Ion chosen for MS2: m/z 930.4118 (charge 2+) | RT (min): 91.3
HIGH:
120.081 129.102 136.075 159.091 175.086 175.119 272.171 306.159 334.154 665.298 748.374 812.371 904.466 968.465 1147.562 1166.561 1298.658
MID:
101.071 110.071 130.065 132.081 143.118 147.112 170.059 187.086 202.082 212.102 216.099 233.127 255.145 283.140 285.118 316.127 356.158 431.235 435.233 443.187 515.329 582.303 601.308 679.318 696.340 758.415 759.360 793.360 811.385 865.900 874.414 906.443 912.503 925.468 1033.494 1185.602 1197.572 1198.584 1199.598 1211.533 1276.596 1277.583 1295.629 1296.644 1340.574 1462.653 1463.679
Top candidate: FWWENEGVFSM[Oxidation]QQR 99%
PTMs: oxidation on M11 | Molecular formula: C85H114N22O24S | Calculated mass: 1858.8097 Da | Share of listed intensity explained: 40% | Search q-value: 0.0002 | Protein match: Myeloperoxidase (MPO, P05164) | Position in protein: 678-691 | Taxon: Homo sapiens | Neutral mass: 1858.809 Da | Residues whose order the peaks leave open: F1-W2, N5-E6, G7-V8, S10-M11
Explained peaks: 101.071 -> imm Q | 120.081 -> imm F | 159.091 -> imm W | 175.119 -> y1 | 306.159 -> a2 | 334.154 -> b2 | 431.235 -> y3 | 665.298 -> y5 | 748.374 -> y6-CH4SO | 812.371 -> y6 | 904.466 -> y8-CH4SO | 968.465 -> y8 | 1211.533 -> y10 | 1276.596 -> y11-CH4SO | 1340.574 -> y11

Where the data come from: The study covers Mycobacterium tuberculosis and Homo sapiens. The sample: extract: FASP tryptic digest. Enzyme: trypsin. The measurements used Q Exactive as the mass spectrometer and HCD for fragmentation.